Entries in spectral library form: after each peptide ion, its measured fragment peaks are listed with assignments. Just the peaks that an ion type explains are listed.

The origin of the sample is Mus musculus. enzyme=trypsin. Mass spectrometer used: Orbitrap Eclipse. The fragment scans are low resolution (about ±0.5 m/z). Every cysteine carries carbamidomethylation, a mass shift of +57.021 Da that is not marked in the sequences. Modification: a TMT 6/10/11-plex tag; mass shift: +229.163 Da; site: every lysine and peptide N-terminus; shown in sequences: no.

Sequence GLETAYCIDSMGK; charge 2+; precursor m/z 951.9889
1. 529.36	100 b3
2. 651.41	91 y4
3. 287.30	83 b1
4. 630.36	72 b4
5. 433.33	65 y2
6. 701.28	62 b5
7. 376.38	50 y1
8. 372.25	50 a2
9. 766.47	44 y5
10. 864.46	38 b6
11. 1252.51	28 b9
12. 652.39	27 y4+i
13. 1039.60	26 y7
14. 1024.34	24 b7
15. 683.58	24 b5-18
16. 501.32	23 a3
17. 612.36	22 b4-18
18. 1137.51	17 b8
19. 1202.52	17 y8
20. 879.50	16 y6
21. 942.87	16 precursor-18(2+)
How sure: very strong, 99%

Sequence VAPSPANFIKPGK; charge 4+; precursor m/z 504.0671
1. 530.37	100 y3
2. 584.38	94 b4
3. 444.56	74 y4(2+)
4. 400.25	63 b2
5. 566.37	57 b4-18
6. 585.54	37 b4+i
7. 531.41	31 y3+i
8. 574.48	31 y6(2+)
9. 329.25	23 b1
10. 631.27	23 y7(2+)
11. 567.34	20 b4-18+i
12. 433.31	19 y2
13. 376.29	17 y1
14. 401.33	17 b2+i
15. 866.61	16 b7
16. 752.47	13 b6
17. 301.23	10 a1
18. 265.66	9 y3(2+)
19. 507.62	9 b8(2+)
How sure: very strong, 99%

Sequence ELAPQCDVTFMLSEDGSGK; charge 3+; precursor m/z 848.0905
1. 543.33	100 b3
2. 768.42	30 b5
3. 577.44	29 y4
4. 1043.54	28 b7
5. 472.35	24 b2
6. 908.43	21 y7
7. 433.29	20 y2
8. 692.40	19 y5
9. 1225.61	13 b9-18
10. 544.39	13 b3+i
11. 821.32	13 y6
12. 359.21	13 b1
13. 376.28	12 y1
14. 1021.53	11 y8
15. 769.28	9 b5+i
16. 928.43	9 b6
17. 384.82	9 b5(2+)
18. 1044.51	8 b7+i
19. 909.30	8 y7+i
20. 464.85	7 b6(2+)
21. 520.42	6 y3
22. 613.38	6 b9-18(2+)
23. 473.36	6 b2+i
24. 217.20	5 y2(2+)
How sure: very strong, 99%